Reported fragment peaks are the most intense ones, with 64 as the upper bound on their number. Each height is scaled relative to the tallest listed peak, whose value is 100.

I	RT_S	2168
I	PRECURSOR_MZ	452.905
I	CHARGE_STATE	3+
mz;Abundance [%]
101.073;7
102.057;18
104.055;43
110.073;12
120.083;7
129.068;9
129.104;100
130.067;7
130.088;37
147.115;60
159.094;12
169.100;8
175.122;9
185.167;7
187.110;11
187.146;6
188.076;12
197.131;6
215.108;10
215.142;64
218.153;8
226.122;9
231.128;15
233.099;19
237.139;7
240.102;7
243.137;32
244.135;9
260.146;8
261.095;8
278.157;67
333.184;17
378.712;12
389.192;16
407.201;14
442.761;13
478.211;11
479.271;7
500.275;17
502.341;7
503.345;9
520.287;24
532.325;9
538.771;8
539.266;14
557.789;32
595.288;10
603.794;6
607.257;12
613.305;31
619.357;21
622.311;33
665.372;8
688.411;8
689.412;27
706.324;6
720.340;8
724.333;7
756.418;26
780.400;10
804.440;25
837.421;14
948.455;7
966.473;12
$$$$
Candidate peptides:
#1 LEDDKHVIEMK 99%
Monoisotopic mass: 1355.6755 Da
Share of listed intensity explained: 67%
Backbone bonds with an ion: 10 of 10
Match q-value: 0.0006
Organism: Carnobacterium divergens
Order not shown by the fragments: none
Annotation: y1-H2O+ at 129.104 | y2+ at 278.157 | a2+ at 215.142 | y1+ at 147.115 | Imm-M at 104.055 | y1-NH3+ at 130.088 | y10++ at 622.311 | y9++ at 557.789 | b2+ at 243.137 | y10-H2O++ at 613.305 | y6+ at 756.418 | y4+ at 520.287 | y5+ at 619.357 | EM-CO internal at 233.099 | Imm-E at 102.057 | y8++ at 500.275 | y3-H2O+ at 389.192 | y3+ at 407.201 | b7+ at 837.421 | y7++ at 442.761 | y6++ at 378.712 | Imm-H at 110.073 | EM internal at 261.095 | b6-H2O+ at 720.340 | y2-H2O+ at 260.146 | HVIE internal at 479.271 | HV internal at 237.139

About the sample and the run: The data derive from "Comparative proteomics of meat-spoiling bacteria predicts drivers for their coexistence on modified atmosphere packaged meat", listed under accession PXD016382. Sample details: material: bacterial cells; medium: meat simulation medium; time: exponential growth phase. Proteins were cut into peptides with trypsin. The spectra come from Q Exactive HF-X, and fragmentation was by HCD.